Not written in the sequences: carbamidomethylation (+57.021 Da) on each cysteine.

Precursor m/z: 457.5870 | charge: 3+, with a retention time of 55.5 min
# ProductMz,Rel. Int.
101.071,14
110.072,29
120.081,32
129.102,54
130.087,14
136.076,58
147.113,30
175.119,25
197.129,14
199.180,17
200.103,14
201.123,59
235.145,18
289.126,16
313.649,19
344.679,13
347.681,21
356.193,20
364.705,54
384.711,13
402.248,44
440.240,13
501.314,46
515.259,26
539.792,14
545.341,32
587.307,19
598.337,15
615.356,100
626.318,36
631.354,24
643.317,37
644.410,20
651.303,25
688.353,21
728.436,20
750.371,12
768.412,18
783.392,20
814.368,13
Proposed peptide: KRDDQLNVNLR
Estimated probability: 0.99
Lower-ranked matches: n/a
Modified residues: none
Backbone bonds with an ion: 6 of 10
Species: Saccharomyces cerevisiae
Observed mass: 1369.739 Da
Order taken from the database: K1-D4, N9-L10
Peak annotations: {"175.119": "y1+ +R", "402.248": "y3+ +NL", "501.314": "y4+ +V", "615.356": "y5+ +N", "728.436": "y6+ +L", "515.259": "b4+", "643.317": "b5+ +Q", "598.337": "y5-NH3+", "313.649": "b5-NH3++", "356.193": "int(QLN)", "101.071": "immonium Q"}

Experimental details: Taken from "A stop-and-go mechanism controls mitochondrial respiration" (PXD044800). The sample is from Saccharomyces cerevisiae. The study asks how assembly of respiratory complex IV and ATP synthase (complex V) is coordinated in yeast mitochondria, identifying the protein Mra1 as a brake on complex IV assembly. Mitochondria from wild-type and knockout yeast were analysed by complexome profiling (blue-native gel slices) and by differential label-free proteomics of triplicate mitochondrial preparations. The sample: material: mitochondria. Protein cleavage by trypsin. Instrument of acquisition: Orbitrap Exploris 480.